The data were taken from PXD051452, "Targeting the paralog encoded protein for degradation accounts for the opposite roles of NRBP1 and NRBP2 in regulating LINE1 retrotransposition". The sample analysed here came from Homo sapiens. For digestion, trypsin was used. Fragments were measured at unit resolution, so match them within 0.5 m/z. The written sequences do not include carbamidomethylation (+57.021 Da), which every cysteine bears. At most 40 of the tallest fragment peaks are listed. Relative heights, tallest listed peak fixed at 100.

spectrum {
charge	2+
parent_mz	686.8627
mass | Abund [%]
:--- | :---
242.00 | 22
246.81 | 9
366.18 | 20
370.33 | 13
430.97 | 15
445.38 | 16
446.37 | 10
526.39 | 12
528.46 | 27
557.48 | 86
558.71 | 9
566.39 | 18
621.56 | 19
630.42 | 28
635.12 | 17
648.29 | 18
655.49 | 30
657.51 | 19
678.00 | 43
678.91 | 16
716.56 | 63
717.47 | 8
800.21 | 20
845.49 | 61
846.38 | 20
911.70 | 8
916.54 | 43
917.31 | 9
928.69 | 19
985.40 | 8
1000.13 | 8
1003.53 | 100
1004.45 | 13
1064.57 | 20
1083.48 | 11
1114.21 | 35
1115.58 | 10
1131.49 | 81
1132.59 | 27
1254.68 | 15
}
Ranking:
1. LKQSAEE[+14.0157]QAQAR - probable
Modifications: methylation on E7
Calculated monoisotopic mass: 1371.7106 Da
Precursor error: +0.1 ppm
From protein: Plectin (PLEC, Q15149)
Protein positions: 2254-2265
Residues the ladder does not order: E7-Q8, A9-R12
Peaks accounted for: y9 at 1003.53, y10-H2O(2+) at 557.48, y10 at 1131.49, y6 at 716.56, y7 at 845.49, precursor-H2O(2+) at 678.00, y8 at 916.54, y11(2+) at 630.42, y10 13C at 1132.59, b5 at 528.46, y7 13C at 846.38, b6 at 657.51, y11-H2O(2+) at 621.56, b8 at 928.69, y10(2+) at 566.39, y4 at 445.38, y9 13C at 1004.45, b3 at 370.33, y6 13C at 717.47